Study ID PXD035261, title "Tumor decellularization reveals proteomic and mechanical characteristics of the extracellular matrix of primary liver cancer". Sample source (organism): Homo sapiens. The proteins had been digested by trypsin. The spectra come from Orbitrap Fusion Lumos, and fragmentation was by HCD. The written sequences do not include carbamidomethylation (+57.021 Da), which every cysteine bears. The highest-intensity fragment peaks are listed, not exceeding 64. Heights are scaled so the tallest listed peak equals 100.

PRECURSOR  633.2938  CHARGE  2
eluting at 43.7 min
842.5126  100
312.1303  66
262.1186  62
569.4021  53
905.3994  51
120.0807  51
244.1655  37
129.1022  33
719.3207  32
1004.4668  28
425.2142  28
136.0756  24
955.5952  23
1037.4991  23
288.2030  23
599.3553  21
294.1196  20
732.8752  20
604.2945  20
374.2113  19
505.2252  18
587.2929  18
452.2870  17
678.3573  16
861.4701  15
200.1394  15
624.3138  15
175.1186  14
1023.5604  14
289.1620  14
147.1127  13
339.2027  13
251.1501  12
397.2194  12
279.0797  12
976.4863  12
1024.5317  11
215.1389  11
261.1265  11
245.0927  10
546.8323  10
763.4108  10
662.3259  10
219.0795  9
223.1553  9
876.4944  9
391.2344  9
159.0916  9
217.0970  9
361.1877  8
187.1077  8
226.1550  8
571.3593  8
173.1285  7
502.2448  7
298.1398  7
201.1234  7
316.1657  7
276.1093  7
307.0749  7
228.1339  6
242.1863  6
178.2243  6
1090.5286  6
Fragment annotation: y1 +K 147.1127, y5 505.2252, y6 +V 604.2945, y7 +D 719.3207, y8 +W 905.3994, b2 +FN 262.1186, b3 +V 361.1877, y1-H2O 129.1022, b2-NH3 245.0927, imm. F 120.0807, imm. W 159.0916
Shortlist:
1) FNVWDVGGQ(+0.98)DK | probable
Modified residues: deamidation on Q9
Intensity explained: 26%
Protein: ADP-ribosylation factor 6 (ARF6, P62330)
Location: 59-69
Observed mass: 1264.573 Da